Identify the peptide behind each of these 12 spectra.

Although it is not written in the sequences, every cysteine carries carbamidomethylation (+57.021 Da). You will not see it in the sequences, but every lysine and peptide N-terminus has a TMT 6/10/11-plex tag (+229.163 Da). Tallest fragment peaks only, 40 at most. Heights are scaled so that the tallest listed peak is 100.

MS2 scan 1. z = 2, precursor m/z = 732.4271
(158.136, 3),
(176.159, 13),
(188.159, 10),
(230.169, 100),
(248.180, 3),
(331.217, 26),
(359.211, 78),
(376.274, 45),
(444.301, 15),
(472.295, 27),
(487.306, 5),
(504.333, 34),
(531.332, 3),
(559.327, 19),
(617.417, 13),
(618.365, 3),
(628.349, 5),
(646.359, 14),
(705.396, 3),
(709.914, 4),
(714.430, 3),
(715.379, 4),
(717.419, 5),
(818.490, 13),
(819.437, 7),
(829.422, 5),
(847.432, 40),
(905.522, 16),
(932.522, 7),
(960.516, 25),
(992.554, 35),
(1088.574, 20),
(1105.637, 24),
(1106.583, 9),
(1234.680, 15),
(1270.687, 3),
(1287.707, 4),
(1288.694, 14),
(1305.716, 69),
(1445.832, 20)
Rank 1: EISSSNIQK (confident, 99%)
PTMs: only the fixed ones; Formula: C57[13C]8H112N14[15N]2O21; Explained intensity: 77%; Bonds covered: 7 of 8; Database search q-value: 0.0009; Neutral mass: 1462.840 Da
Peak annotations: {"230.169": "whole tag", "359.211": "b1", "376.274": "y1", "847.432": "b6", "992.554": "y7", "504.333": "y2", "472.295": "b2", "331.217": "a1", "960.516": "b7", "1105.637": "y8", "1088.574": "b8", "559.327": "b3", "905.522": "y6", "444.301": "a2", "646.359": "b4", "818.490": "y5", "617.417": "y3", "819.437": "a6", "932.522": "a7", "487.306": "y2-NH3", "628.349": "b4-H2O", "829.422": "b6-H2O", "715.379": "b5-H2O", "531.332": "a3", "618.365": "a4", "714.430": "y4-NH3"}

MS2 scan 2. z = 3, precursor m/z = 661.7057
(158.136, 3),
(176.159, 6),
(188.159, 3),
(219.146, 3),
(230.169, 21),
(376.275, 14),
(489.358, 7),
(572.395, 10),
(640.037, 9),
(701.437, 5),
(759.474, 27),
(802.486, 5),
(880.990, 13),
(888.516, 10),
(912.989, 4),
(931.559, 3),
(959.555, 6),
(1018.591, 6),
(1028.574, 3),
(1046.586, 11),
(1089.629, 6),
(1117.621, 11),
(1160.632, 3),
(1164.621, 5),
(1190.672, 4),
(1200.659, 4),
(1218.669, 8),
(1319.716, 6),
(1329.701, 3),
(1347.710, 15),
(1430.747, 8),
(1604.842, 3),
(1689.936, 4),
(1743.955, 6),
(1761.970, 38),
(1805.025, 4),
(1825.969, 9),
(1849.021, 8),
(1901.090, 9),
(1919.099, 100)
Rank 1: GKDEASATEM[Oxidation]LK (confident, 99%)
PTMs: oxidation on M10; Formula: C76[13C]12H150N17[15N]3O28S; Explained intensity: 47%; Bonds covered: 9 of 11; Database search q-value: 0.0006; Neutral mass: 1982.095 Da
Peak annotations: {"759.474": "b3", "230.169": "whole tag", "1347.710": "b9", "376.275": "y1", "1117.621": "b7", "1046.586": "b6", "572.395": "y3-CH4SO", "888.516": "b4", "1218.669": "b8", "1430.747": "b10-CH4SO", "489.358": "y2", "959.555": "b5", "1018.591": "a6", "1089.629": "a7", "1319.716": "a9", "701.437": "y4-CH4SO", "802.486": "y5-CH4SO", "1200.659": "b8-H2O", "1190.672": "a8", "931.559": "a5", "1329.701": "b9-H2O", "1028.574": "b6-H2O", "1160.632": "y9-CH4SO"}

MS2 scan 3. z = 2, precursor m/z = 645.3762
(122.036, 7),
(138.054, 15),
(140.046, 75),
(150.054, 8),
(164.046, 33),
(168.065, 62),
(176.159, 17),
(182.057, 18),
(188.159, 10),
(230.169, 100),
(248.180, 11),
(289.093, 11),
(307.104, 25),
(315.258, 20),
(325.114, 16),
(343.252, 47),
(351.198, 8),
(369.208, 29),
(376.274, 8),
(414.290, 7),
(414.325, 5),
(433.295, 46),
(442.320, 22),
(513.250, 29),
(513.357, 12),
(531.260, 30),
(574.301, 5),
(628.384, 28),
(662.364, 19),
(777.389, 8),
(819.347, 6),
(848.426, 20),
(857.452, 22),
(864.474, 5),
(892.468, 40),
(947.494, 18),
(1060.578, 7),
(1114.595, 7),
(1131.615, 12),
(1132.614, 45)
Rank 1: LVADNDGK (confident, 99%)
PTMs: only the fixed ones; Formula: C50[13C]8H98N12[15N]2O18; Explained intensity: 41%; Bonds covered: 6 of 7; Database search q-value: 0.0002; Neutral mass: 1288.738 Da
Peak annotations: {"230.169": "whole tag", "343.252": "b1", "433.295": "y2", "628.384": "b4", "442.320": "b2", "857.452": "b6", "315.258": "a1", "848.426": "y6", "662.364": "y4", "947.494": "y7", "513.357": "b3", "777.389": "y5", "376.274": "y1", "414.325": "a2"}

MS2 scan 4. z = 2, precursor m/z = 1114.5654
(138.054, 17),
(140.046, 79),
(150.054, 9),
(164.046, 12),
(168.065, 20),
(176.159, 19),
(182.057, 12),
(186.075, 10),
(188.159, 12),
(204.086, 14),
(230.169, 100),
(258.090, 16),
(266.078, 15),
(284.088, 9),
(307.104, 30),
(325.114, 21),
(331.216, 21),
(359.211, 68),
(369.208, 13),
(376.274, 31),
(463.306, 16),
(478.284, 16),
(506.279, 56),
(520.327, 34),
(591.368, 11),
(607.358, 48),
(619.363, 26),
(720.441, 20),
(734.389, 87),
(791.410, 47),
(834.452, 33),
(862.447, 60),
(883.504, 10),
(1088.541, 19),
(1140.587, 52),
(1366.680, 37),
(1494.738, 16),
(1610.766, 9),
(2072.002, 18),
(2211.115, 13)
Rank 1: EFIDGAPEPCYLSGSK (confident, 99%)
PTMs: only the fixed ones; Formula: C94[13C]8H156N20[15N]2O31S; Explained intensity: 71%; Bonds covered: 13 of 15; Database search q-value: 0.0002; Neutral mass: 2227.116 Da
Peak annotations: {"230.169": "whole tag", "734.389": "b4", "359.211": "b1", "862.447": "b6", "506.279": "b2", "1140.587": "y8", "607.358": "y4", "791.410": "b5", "1366.680": "y10", "520.327": "y3", "834.452": "a6", "376.274": "y1", "619.363": "b3", "331.216": "a1", "720.441": "y5", "1088.541": "b8", "258.090": "int(PC)", "463.306": "y2", "478.284": "a2", "1494.738": "y12", "591.368": "a3", "883.504": "y6"}

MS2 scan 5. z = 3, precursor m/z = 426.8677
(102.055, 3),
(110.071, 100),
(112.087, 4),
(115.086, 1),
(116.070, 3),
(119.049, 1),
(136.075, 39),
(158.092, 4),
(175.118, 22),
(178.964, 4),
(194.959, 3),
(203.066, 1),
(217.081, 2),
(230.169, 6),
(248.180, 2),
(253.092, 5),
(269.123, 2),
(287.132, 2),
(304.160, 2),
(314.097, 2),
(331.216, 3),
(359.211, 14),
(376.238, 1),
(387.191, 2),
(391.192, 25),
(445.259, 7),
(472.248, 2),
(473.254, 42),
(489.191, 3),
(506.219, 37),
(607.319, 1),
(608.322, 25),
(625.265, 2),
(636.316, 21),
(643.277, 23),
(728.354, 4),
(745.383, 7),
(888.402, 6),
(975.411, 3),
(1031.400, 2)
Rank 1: ENYHDSER (confident, 99%)
PTMs: only the fixed ones; Formula: C50[13C]4H80N15[15N]O20; Explained intensity: 91%; Bonds covered: 7 of 7; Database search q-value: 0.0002; Neutral mass: 1277.581 Da
Peak annotations: {"110.071": "immonium H", "473.254": "b2", "136.075": "immonium Y", "506.219": "y4", "391.192": "y3", "608.322": "a3", "643.277": "y5", "175.118": "y1", "636.316": "b3", "359.211": "b1", "445.259": "a2", "230.169": "whole tag", "888.402": "b5", "253.092": "int(HD)", "158.092": "y1-NH3", "112.087": "immonium R-NH3", "331.216": "a1", "102.055": "immonium E", "489.191": "y4-NH3", "304.160": "y2", "387.191": "b4(2+)", "625.265": "y5-H2O", "217.081": "int(SE)", "287.132": "y2-NH3", "203.066": "int(DS)"}

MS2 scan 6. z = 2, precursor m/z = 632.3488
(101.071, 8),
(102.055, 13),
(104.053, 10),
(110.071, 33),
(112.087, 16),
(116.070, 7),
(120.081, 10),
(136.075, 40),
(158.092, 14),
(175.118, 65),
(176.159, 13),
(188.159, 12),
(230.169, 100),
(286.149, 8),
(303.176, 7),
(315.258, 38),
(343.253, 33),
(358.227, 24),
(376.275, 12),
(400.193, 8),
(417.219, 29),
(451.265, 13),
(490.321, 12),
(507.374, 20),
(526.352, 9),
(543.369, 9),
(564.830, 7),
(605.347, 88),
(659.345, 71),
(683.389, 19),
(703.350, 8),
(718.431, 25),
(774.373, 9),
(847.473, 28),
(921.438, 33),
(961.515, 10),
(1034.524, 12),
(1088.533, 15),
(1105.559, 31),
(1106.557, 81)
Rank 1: IFDIENQR (confident, 99%)
PTMs: only the fixed ones; Formula: C53[13C]4H91N14[15N]O17; Explained intensity: 63%; Bonds covered: 7 of 7; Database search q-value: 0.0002; Neutral mass: 1262.683 Da
Peak annotations: {"230.169": "whole tag", "605.347": "b3", "659.345": "y5", "175.118": "y1", "315.258": "a1", "343.253": "b1", "921.438": "y7", "417.219": "y3", "847.473": "b5", "718.431": "b4", "112.087": "immonium R-NH3", "158.092": "y1-NH3", "102.055": "immonium E", "490.321": "b2", "120.081": "immonium F", "961.515": "b6", "774.373": "y6", "101.071": "immonium Q", "400.193": "y3-NH3", "286.149": "y2-NH3", "303.176": "y2"}

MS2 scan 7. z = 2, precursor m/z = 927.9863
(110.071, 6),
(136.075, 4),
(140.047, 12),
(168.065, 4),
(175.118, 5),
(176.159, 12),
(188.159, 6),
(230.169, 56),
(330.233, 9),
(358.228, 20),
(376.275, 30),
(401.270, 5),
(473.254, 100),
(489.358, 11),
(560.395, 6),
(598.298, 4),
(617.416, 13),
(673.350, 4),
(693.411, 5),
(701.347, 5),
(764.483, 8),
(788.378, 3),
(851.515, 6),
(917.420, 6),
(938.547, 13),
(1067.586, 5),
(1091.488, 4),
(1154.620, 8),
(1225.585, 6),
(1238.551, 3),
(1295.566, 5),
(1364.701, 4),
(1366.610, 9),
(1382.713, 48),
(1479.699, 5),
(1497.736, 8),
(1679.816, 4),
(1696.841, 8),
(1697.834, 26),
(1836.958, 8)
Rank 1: QDPMSESSFGALK (confident, 99%)
PTMs: only the fixed ones; Formula: C75[13C]8H133N17[15N]2O26S; Explained intensity: 77%; Bonds covered: 11 of 12; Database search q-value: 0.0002; Neutral mass: 1853.958 Da
Peak annotations: {"473.254": "b2", "230.169": "whole tag", "1382.713": "y11", "376.275": "y1", "358.228": "b1", "617.416": "y4", "938.547": "y7", "489.358": "y2", "1366.610": "b11", "330.233": "a1", "1497.736": "y12", "1154.620": "y9", "764.483": "y5", "851.515": "y6", "917.420": "b6", "560.395": "y3", "701.347": "b4", "1295.566": "b10", "1067.586": "y8", "1479.699": "b12", "1091.488": "b8", "1364.701": "y11-H2O", "673.350": "a4", "788.378": "b5", "1238.551": "b9"}

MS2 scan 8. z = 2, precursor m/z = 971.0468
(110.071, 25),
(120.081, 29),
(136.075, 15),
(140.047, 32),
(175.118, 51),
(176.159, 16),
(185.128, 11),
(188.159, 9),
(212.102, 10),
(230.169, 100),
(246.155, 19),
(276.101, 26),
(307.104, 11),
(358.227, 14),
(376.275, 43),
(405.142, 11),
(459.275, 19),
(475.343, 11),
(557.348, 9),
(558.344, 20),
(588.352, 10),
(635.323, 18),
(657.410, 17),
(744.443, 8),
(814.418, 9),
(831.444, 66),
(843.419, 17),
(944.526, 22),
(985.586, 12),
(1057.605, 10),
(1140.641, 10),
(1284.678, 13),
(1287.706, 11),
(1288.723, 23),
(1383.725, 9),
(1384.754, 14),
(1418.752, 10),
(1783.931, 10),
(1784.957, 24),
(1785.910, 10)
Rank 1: GATVVSIQIPELEEAR (confident, 99%)
PTMs: only the fixed ones; Formula: C82[13C]4H146N21[15N]O28; Explained intensity: 36%; Bonds covered: 9 of 15; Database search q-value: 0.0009; Neutral mass: 1940.079 Da
Peak annotations: {"230.169": "whole tag", "175.118": "y1", "558.344": "b4", "459.275": "b3", "246.155": "y2", "657.410": "b5", "843.419": "y7", "358.227": "b2", "1284.678": "y11", "985.586": "b8", "744.443": "b6"}

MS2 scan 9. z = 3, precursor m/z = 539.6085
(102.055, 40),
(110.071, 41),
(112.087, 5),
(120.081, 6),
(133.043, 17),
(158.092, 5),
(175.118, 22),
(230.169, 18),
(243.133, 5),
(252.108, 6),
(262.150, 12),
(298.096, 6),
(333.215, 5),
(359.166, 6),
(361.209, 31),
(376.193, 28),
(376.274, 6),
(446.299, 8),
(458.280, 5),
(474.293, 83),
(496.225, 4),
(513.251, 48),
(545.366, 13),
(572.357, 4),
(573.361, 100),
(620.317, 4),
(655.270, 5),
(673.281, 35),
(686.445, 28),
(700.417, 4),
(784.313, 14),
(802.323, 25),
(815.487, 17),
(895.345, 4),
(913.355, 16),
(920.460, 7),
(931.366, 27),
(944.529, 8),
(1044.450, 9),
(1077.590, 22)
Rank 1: MLVIEECHNSR (confident, 99%)
PTMs: only the fixed ones; Formula: C64[13C]4H114N19[15N]O21S2; Explained intensity: 92%; Bonds covered: 10 of 10; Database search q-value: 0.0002; Neutral mass: 1615.804 Da
Peak annotations: {"573.361": "b3", "474.293": "b2", "513.251": "y4", "110.071": "immonium H", "102.055": "immonium E", "673.281": "y5", "361.209": "b1", "376.193": "y3", "686.445": "b4", "931.366": "y7", "802.323": "y6", "175.118": "y1", "230.169": "whole tag", "815.487": "b5", "133.043": "immonium C(cam)", "913.355": "y7-H2O", "784.313": "y6-H2O", "545.366": "a3", "262.150": "y2", "1044.450": "y8", "446.299": "a2", "944.529": "b6", "298.096": "int(CH)", "252.108": "int(HN)", "359.166": "y3-NH3", "112.087": "immonium R-NH3", "333.215": "a1", "158.092": "y1-NH3", "655.270": "y5-H2O", "243.133": "int(IE)", "496.225": "y4-NH3"}

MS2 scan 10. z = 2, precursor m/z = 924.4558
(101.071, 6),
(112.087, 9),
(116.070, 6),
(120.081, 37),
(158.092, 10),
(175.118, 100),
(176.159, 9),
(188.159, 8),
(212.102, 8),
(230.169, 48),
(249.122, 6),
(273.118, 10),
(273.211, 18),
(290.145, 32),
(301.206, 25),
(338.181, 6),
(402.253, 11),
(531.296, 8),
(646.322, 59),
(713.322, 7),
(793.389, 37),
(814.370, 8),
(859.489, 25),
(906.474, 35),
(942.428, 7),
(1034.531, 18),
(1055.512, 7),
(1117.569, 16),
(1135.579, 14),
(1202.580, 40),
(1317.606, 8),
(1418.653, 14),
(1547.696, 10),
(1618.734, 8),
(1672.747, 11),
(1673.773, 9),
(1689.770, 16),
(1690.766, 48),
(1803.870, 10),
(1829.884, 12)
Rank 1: AETDFLQTFFEDR (confident, 99%)
PTMs: only the fixed ones; Formula: C81[13C]4H123N18[15N]O27; Explained intensity: 78%; Bonds covered: 10 of 12; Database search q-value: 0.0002; Neutral mass: 1846.897 Da
Peak annotations: {"175.118": "y1", "646.322": "b4", "230.169": "whole tag", "1202.580": "y9", "120.081": "immonium F", "793.389": "b5", "906.474": "b6", "290.145": "y2", "301.206": "b1", "1034.531": "b7", "273.211": "a1", "1117.569": "b8-H2O", "1418.653": "y11", "1135.579": "b8", "402.253": "a2", "273.118": "y2-NH3", "158.092": "y1-NH3", "1547.696": "y12", "112.087": "immonium R-NH3", "1673.773": "b12", "531.296": "b3", "1317.606": "y10", "814.370": "y6", "1055.512": "y8", "942.428": "y7", "713.322": "y5", "249.122": "int(TF)", "101.071": "immonium Q"}

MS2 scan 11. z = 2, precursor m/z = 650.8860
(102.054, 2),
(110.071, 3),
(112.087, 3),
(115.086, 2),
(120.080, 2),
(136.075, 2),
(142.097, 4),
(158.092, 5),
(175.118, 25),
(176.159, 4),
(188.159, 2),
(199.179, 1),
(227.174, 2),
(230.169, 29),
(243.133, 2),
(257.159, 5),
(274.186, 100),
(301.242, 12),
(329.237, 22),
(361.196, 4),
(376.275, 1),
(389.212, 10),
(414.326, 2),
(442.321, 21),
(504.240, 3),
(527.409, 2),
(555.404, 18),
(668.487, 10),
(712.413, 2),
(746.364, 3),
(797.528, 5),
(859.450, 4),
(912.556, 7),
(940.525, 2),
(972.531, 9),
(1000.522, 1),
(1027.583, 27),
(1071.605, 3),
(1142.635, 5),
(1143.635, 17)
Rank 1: VLILEDDVR (confident, 99%)
PTMs: only the fixed ones; Formula: C55[13C]4H102N13[15N]O18; Explained intensity: 86%; Bonds covered: 8 of 8; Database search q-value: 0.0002; Neutral mass: 1299.757 Da
Peak annotations: {"274.186": "y2", "230.169": "whole tag", "1027.583": "b7", "175.118": "y1", "329.237": "b1", "442.321": "b2", "555.404": "b3", "301.242": "a1", "668.487": "b4", "389.212": "y3", "972.531": "y8", "912.556": "b6", "257.159": "y2-NH3", "158.092": "y1-NH3", "797.528": "b5", "859.450": "y7", "746.364": "y6", "504.240": "y4", "112.087": "immonium R-NH3", "227.174": "int(LI)", "527.409": "a3", "414.326": "a2", "243.133": "int(LE)", "102.054": "immonium E", "199.179": "int(LI-CO)"}

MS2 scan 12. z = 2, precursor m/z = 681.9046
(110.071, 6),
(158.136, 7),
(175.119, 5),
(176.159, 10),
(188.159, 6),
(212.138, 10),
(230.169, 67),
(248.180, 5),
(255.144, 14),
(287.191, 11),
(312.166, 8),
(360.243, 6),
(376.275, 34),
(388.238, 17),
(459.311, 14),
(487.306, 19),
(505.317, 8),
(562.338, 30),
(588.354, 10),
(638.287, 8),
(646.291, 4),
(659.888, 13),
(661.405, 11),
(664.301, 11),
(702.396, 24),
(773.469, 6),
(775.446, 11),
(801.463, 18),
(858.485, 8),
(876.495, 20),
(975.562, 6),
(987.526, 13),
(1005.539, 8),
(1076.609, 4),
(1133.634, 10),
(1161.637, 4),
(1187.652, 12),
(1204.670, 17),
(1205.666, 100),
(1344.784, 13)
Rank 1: GTVTNVGEK (confident, 99%)
PTMs: only the fixed ones; Formula: C53[13C]8H105N13[15N]2O19; Explained intensity: 55%; Bonds covered: 8 of 8; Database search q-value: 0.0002; Neutral mass: 1361.795 Da
Peak annotations: {"230.169": "whole tag", "376.275": "y1", "562.338": "y3", "702.396": "b5", "876.495": "y6", "487.306": "b3", "801.463": "b6", "388.238": "b2", "459.311": "a3", "987.526": "b8", "661.405": "y4", "287.191": "b1", "775.446": "y5", "588.354": "b4", "505.317": "y2", "858.485": "b7", "773.469": "a6", "360.243": "a2", "975.562": "y7", "1076.609": "y8"}

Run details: This sample is of Nematostella vectensis origin. Peptides were generated by digestion with trypsin. Acquisition instrument: Q Exactive.